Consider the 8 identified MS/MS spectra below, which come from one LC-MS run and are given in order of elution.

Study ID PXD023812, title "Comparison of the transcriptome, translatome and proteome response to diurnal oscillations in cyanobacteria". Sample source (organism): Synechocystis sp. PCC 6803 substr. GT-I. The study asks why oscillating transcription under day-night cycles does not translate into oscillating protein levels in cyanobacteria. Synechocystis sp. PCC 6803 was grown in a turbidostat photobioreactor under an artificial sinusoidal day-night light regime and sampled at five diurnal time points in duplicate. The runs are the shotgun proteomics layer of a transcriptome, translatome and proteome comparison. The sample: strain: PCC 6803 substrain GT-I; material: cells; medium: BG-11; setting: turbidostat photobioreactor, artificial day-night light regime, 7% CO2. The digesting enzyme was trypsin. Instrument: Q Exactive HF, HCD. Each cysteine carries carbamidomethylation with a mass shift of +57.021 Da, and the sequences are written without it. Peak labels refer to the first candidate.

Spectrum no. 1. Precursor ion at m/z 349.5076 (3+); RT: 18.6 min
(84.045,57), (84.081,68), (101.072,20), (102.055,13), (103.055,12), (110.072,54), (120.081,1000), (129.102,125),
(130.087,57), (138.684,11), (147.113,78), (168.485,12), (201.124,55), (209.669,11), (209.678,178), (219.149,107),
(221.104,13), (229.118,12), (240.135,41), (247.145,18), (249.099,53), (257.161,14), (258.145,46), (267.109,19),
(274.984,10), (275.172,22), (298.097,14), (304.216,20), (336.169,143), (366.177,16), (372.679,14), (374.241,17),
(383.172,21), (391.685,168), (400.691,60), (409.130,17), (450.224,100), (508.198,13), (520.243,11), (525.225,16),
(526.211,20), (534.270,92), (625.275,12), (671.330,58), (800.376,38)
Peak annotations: y1 +K 147.11 | y2 +Q 275.17 | y3 +V 374.24 | y4 +C 534.27 | y5 +H 671.33 | y5^2 336.17 | y6 +E 800.38 | y6^2 400.69 | y7^2 +V 450.22 | b2 +FV 247.15 | y1-18 129.10 | y1-17 130.09 | y2-18 257.16 | y2-17 258.15 | y6-18^2 391.69 | a2 219.15 | internal VE-28 201.12 | internal VE 229.12 | internal EH-18 249.10 | internal EH 267.11 | internal HC 298.10 | internal VEH 366.18 | internal HCVQ 525.23 | internal VEHC 526.21 | imm. E-18 84.05 | imm. K-17 84.08 | imm. Q 101.07 | imm. E 102.06 | imm. H 110.07 | imm. F 120.08
Leading candidate: FVEHCVQK [confident]
Calculated monoisotopic mass: 1045.5015 Da
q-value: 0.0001

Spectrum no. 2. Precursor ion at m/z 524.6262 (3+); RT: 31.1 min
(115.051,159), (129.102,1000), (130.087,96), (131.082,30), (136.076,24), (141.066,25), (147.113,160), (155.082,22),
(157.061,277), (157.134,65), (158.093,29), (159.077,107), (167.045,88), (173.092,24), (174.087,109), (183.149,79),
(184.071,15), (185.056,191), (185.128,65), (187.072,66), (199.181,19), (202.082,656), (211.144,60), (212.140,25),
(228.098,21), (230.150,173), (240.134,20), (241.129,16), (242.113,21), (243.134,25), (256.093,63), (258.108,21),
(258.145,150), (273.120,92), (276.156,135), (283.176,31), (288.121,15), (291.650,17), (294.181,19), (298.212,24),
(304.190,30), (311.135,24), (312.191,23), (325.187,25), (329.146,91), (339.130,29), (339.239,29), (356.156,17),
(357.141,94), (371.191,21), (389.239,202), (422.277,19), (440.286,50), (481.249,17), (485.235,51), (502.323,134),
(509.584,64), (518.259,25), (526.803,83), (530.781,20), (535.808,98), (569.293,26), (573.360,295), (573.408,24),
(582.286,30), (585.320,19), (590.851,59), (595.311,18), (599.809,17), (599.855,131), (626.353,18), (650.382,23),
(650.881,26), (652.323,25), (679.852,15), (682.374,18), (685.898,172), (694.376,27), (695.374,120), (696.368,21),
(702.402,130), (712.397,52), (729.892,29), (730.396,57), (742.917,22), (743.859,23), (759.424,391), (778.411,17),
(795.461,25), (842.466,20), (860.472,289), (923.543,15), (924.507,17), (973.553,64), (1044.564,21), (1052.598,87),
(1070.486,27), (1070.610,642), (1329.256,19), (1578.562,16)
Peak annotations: y1 +K 147.11 | y2 +E 276.16 | y3 +L 389.24 | y4 +L 502.32 | y5 +A 573.36 | y6 +E 702.40 | y7 +G 759.42 | y8 +T 860.47 | y9 +L 973.55 | y10 +P 1070.61 | y10^2 535.81 | y11^2 +K 599.86 | y12^2 +T 650.38 | y13^2 +A 685.90 | y14^2 +N 742.92 | b2 +SN 202.08 | b3 +A 273.12 | b7 712.40 | y1-18 129.10 | y1-17 130.09 | y2-18 258.15 | y8-18 842.47 | y10-18 1052.60 | y10-18^2 526.80 | y11-18^2 590.85 | b2-18 184.07 | b2-17 185.06 | b3-17 256.09 | b4-18 356.16 | b4-17 357.14 | b5-17 485.24 | b6-17 582.29 | b6-17^2 291.65 | b7-17 695.37 | a2 174.09 | internal TG-28 131.08 | internal TG-18 141.07 | internal AT-18 155.08 | internal AL-28 157.13 | internal TG 159.08 | internal AT 173.09 | internal PL-28 183.15 | internal AL 185.13 | internal GE 187.07 | internal PL 211.14 | internal TK-18 212.14 | internal TK 230.15 | internal LE 243.13 | internal GEA 258.11 | internal TGE 288.12 | internal PLT-18 294.18 | internal ALL 298.21 | internal PLT 312.19 | internal KPL 339.24 | internal GEAL 371.19 | internal TKPL 440.29 | internal PLTGEA 569.29 | y12^2+i 650.88
Leading candidate: SNATKPLTGEALLEK [confident]
Calculated monoisotopic mass: 1570.8566 Da
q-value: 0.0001

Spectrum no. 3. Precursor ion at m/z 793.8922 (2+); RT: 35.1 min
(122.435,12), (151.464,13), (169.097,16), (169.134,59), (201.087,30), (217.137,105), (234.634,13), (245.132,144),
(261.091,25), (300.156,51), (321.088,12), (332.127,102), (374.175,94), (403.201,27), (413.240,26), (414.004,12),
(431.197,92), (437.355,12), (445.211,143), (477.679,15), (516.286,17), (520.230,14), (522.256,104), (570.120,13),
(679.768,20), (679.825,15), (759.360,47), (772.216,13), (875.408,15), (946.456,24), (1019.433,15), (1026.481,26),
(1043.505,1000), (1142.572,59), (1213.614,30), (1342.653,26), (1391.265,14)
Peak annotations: y4 520.23 | y7 +NQL 875.41 | y8 +A 946.46 | y9 +P 1043.51 | y9^2 522.26 | y10 +V 1142.57 | y11 +A 1213.61 | y12 +E 1342.65 | b2 +IM 245.13 | b3 +E 374.18 | b4 +A 445.21 | y9-17 1026.48 | a2 217.14 | internal PA 169.10 | internal EA 201.09 | internal ME 261.09 | internal EAV 300.16 | internal MEA 332.13 | internal MEAV 431.20
Leading candidate: IMEAVPANQLCGQR [confident]
Calculated monoisotopic mass: 1585.7705 Da
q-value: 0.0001

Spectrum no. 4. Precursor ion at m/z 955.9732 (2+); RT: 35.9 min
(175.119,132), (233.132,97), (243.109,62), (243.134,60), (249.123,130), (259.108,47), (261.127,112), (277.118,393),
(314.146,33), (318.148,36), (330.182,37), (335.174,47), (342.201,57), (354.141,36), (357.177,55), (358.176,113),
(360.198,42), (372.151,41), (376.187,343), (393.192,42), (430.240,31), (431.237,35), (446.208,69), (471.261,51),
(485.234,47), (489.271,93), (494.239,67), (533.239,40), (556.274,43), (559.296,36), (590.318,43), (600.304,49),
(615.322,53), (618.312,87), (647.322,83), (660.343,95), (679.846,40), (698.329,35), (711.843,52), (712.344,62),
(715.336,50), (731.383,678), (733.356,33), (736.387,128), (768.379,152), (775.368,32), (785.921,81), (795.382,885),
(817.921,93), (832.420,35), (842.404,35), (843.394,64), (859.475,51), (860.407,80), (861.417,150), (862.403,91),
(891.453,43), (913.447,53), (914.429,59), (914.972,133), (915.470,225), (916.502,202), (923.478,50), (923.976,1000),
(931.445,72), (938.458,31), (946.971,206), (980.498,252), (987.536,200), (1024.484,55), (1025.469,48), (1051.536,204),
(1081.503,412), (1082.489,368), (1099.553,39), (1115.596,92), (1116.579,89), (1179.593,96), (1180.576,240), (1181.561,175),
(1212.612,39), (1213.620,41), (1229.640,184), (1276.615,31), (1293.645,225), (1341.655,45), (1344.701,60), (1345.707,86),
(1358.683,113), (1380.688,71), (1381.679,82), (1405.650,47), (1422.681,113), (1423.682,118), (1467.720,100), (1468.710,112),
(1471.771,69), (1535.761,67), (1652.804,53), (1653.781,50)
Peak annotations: y1 +R 175.12 | y3 +AM(ox) 393.19 | y4 +T 494.24 | y6 +GF 698.33 | y7 +P 795.38 | y8 +K 923.48 | y9 +G 980.50 | y10 +A 1051.54 | y11 +Q 1179.59 | y12 +N 1293.65 | y12^2 647.32 | y13 +E 1422.68 | y13^2 711.84 | y14 +L 1535.76 | y14^2 768.38 | y15^2 +V 817.92 | y16^2 +F 891.45 | b2 +EF 277.12 | b3 +V 376.19 | b4 +L 489.27 | b5 +E 618.31 | b7 +NQ 860.41 | b8 +A 931.45 | b10 +GK 1116.58 | b11 +P 1213.62 | y4-64 430.24 | y7-64 731.38 | y8-64 859.48 | y9-64 916.50 | y10-64 987.54 | y11-64 1115.60 | y12-64 1229.64 | y12-17 1276.62 | y12-64^2 615.32 | y13-64 1358.68 | y13-17 1405.65 | y13-64^2 679.85 | y14-64 1471.77 | y14-64^2 736.39 | y15-64^2 785.92 | b2-18 259.11 | b3-18 358.18 | b4-18 471.26 | b5-18 600.30 | b6-17 715.34 | b7-18 842.40 | b7-17 843.39 | b8-18 913.45 | b8-17 914.43 | a2 249.12 | a5 590.32 | prec-64^2 923.98 | prec-18^2 946.97 | internal NQ 243.11 | internal LE 243.13 | internal NQA 314.15 | internal VLE 342.20 | internal ENQ-18 354.14 | internal LEN 357.18 | internal ENQ 372.15 | internal LENQ 485.23 | y13^2+i 712.34 | y13+i 1423.68
Leading candidate: EFVLENQAGKPGFTAM(ox)R [confident]
Calculated monoisotopic mass: 1909.9356 Da
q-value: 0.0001
Probably co-isolated: M(ox)LGQSSLVGYSNTQAANR, 2+, precursor 956.96. Ions: b2 261.13 | b3 318.15 | y3 360.20 | y4 431.24 | b4 446.21 | b5 533.24 | y5 559.30 | y6 660.34 | b7 733.36 | b8 832.42 | y8 861.42 | y9 1024.48 | y10 1081.50 | y11 1180.58 | y13 1380.69 | y14 1467.72 | y16 1652.80

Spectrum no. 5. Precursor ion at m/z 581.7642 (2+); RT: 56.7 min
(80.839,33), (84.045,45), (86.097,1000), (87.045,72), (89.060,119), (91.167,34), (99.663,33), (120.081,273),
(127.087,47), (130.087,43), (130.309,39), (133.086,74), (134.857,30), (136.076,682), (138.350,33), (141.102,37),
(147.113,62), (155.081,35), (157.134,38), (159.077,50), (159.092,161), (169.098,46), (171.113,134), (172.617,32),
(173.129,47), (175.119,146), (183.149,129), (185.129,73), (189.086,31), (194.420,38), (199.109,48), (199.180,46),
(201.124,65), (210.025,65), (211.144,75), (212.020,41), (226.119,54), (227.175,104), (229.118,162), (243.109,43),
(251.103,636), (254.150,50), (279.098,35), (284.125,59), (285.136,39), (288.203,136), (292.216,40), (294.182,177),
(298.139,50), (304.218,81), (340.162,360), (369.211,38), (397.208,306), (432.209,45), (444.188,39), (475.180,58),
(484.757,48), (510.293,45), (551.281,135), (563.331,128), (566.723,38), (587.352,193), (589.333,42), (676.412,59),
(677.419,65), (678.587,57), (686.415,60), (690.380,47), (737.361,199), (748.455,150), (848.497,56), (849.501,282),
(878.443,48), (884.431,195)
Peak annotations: y1 +K 147.11 | y2 +F 294.18 | y4 +EQ 551.28 | y5 +W 737.36 | y6 +F 884.43 | b2 +DY 279.10 | y1-17 130.09 | a2 251.10 | internal WEQ 444.19 | imm. E-18 84.05 | imm. F 120.08 | imm. Y 136.08 | imm. W 159.09
Leading candidate: DYFWEQFK [confident]
Calculated monoisotopic mass: 1161.5131 Da
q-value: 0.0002

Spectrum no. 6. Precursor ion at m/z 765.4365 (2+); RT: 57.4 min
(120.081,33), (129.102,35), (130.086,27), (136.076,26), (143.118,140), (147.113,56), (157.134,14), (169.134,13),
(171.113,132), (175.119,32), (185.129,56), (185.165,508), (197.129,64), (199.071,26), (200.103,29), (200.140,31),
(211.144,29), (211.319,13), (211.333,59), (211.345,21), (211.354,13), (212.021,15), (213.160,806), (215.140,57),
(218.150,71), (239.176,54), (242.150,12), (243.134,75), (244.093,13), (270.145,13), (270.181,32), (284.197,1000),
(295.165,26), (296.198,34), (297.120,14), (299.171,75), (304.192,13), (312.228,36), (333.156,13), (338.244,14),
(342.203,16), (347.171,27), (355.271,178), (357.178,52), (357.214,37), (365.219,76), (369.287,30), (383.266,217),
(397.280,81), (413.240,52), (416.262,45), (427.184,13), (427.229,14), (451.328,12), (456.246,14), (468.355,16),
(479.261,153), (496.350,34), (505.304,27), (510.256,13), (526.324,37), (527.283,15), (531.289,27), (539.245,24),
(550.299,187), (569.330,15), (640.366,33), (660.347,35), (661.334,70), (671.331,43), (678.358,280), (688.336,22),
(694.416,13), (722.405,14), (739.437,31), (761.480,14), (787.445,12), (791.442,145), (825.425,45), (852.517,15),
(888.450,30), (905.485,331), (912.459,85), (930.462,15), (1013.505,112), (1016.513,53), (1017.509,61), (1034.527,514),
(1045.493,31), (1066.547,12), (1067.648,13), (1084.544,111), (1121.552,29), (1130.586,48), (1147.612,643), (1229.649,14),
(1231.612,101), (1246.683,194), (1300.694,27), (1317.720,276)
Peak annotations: y1 +K 147.11 | y2 +A 218.15 | y3 +F 365.22 | y4 +N 479.26 | y5 +A 550.30 | y6 +Q 678.36 | y7 +I 791.44 | y8 +N 905.49 | y9 +E 1034.53 | y10 +L 1147.61 | y11 +V 1246.68 | y12 +A 1317.72 | b2 +VL 213.16 | b3 +A 284.20 | b4 +V 383.27 | b5 +L 496.35 | b7 +EN 739.44 | b8 +I 852.52 | y1-18 129.10 | y1-17 130.09 | y2-18 200.14 | y6-17 661.33 | y9-18 1016.51 | y9-17 1017.51 | y10-17 1130.59 | y11-17 1229.65 | y12-17 1300.69 | b7-17 722.41 | a2 185.17 | a4 355.27 | a5 468.36 | internal AV-28 143.12 | internal LA-28 157.13 | internal AV 171.11 | internal LA 185.13 | internal QA 200.10 | internal LE-28 215.14 | internal IQ 242.15 | internal LE 243.13 | internal EN 244.09 | internal ANF 333.16 | internal VLE 342.20 | internal LEN 357.18 | internal LAVL 397.28 | internal AVLE 413.24 | internal NIQA 427.23 | internal VLEN 456.25 | imm. F 120.08
Leading candidate: VLAVLENIQANFAK [probable]
Calculated monoisotopic mass: 1528.8613 Da

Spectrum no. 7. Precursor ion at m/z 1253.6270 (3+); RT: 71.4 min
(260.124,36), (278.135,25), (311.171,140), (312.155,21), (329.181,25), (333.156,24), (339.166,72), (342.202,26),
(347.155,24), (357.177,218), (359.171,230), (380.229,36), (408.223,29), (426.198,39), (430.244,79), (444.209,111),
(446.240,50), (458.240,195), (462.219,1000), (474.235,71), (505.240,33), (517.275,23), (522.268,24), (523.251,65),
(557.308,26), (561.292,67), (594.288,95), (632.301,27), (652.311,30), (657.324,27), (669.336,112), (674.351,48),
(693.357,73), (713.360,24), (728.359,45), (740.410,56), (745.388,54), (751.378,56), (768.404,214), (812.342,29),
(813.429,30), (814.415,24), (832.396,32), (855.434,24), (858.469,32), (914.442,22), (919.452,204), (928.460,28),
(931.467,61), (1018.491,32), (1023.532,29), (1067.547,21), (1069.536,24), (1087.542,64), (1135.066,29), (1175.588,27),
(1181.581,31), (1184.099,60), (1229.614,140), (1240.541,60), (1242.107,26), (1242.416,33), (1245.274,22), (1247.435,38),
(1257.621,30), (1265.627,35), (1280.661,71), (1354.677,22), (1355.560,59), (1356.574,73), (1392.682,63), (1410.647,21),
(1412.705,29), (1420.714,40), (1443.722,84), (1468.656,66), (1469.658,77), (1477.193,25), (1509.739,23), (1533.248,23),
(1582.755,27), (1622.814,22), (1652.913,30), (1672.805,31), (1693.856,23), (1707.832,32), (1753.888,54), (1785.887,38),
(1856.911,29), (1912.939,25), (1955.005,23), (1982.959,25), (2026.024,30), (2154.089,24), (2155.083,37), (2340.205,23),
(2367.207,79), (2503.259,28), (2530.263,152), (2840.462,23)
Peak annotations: y3 +ATS 278.14 | y5 +PS 462.22 | y6 +V 561.29 | y9 +PNF 919.45 | y12 +PNV 1229.61 | y13 +Y 1392.68 | b3 +IDI 342.20 | b6 +ANF 674.35 | b7 +A 745.39 | b8 +L 858.47 | b10 +ND 1087.54 | b17 1912.94 | b18 +I 2026.02 | b19 +Q 2154.09 | b21 +NV 2367.21 | b21^2 1184.10 | b22 +Y 2530.26 | b22^2 1265.63 | b25^2 +PNV 1420.71 | y3-18 260.12 | y4-18 347.16 | y5-18 444.21 | b6-17 657.32 | b7-17 728.36 | b10-18 1069.54 | b21-17^2 1175.59 | internal PNV 311.17 | internal NTI 329.18 | internal ANF 333.16 | internal DIQ 357.18 | internal PNF 359.17 | internal PNVP 408.22 | internal IANF 446.24 | internal VPNF 458.24 | internal NVYP 474.24 | internal QNVY 505.24 | internal PNVPN 522.27 | internal PNVPNF 669.34 | b19+i 2155.08
Leading candidate: IDIANFALNDPNTIREDIQNVYPNVPNFVPSATS [probable]
Calculated monoisotopic mass: 3757.8588 Da
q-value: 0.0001

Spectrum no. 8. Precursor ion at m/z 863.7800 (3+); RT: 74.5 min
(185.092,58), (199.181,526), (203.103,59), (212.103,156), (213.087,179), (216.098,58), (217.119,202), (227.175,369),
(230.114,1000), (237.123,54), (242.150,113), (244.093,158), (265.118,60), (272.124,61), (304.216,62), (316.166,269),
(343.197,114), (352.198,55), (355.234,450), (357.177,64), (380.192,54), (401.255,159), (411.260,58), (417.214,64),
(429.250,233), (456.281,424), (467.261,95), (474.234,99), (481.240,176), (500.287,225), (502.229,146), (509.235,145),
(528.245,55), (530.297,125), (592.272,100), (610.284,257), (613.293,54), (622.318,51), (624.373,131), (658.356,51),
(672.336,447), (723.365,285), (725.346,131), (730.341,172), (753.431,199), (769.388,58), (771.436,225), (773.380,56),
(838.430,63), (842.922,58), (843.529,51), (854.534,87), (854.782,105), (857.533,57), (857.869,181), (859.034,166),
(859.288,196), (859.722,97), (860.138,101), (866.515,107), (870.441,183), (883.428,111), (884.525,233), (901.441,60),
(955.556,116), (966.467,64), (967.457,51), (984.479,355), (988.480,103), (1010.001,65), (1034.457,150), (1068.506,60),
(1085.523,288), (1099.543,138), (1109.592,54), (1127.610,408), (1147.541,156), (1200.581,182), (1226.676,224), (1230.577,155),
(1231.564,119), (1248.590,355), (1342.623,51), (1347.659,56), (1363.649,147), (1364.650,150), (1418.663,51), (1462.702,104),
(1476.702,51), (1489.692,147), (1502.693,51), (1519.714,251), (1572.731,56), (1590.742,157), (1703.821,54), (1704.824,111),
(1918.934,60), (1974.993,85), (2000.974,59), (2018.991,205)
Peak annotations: y2 +TP 217.12 | y4 +HL 467.26 | y6 +EE 725.35 | y7 +I 838.43 | y9 +NF 1099.54 | y10 +T 1200.58 | y11 +Y 1363.65 | b2 +IL 227.18 | b3 +Q 355.23 | b4 +T 456.28 | b6 +PA 624.37 | b7 +F 771.44 | b8 +L 884.53 | b9 +A 955.56 | b11 +GD 1127.61 | b12 +V 1226.68 | y16-17^2 901.44 | y18-18 2018.99 | y18-18^2 1010.00 | b7-18 753.43 | b8-18 866.52 | b11-18 1109.59 | a2 199.18 | internal LAG 242.15 | internal AGD 244.09 | internal GDV 272.12 | internal PAF 316.17 | internal LQT 343.20 | internal HLT 352.20 | internal LAGD 357.18 | internal EHL 380.19 | internal TPAF 417.21 | internal PAFL 429.25 | internal EHLT 481.24 | internal PAFLA 500.29 | internal IEEH 509.24 | y11+i 1364.65
Leading candidate: ILQTPAFLAGDVYTNFIEEHLTP [confident]
Calculated monoisotopic mass: 2588.3163 Da
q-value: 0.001